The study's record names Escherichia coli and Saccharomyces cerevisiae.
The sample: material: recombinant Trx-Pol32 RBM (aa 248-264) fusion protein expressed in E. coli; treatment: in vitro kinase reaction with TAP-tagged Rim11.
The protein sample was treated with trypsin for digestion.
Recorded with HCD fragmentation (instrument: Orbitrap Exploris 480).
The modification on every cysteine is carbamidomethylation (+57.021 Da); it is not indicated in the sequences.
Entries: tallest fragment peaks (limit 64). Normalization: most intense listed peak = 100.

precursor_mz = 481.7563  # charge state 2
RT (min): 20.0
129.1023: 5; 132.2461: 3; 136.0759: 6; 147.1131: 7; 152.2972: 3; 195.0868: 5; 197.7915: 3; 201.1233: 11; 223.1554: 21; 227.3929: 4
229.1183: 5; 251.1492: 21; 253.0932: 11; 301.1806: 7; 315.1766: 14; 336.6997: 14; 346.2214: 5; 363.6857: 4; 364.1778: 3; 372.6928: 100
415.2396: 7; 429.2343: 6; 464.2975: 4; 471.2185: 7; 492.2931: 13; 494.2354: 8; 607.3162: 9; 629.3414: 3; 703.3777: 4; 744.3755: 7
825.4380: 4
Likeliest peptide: HLLQHDLS
Conf.: 99%
Theoretical neutral mass: 961.4981 Da
Matched intensity: 77%
Bonds covered: 6 of 7
Source protein: Bifunctional uridylyltransferase/uridylyl-removing enzyme (glnD, Q8X8Y6)
Residues: 686-693
Identified fragments: 471.2185 is y4 | 825.4380 is y7 | 251.1492 is b2 | 492.2931 is b4 | 629.3414 is b5 | 315.1766 is b5^2 | 744.3755 is b6 | 372.6928 is b6^2 | 429.2343 is b7^2 | 201.1233 is y2-H2O | 346.2214 is b3-H2O | 363.6857 is b6-H2O^2 | 364.1778 is b6-NH3^2 | 223.1554 is a2 | 464.2975 is a4 | 229.1183 is int(DL) | 253.0932 is int(HD) | 494.2354 is int(LQHD)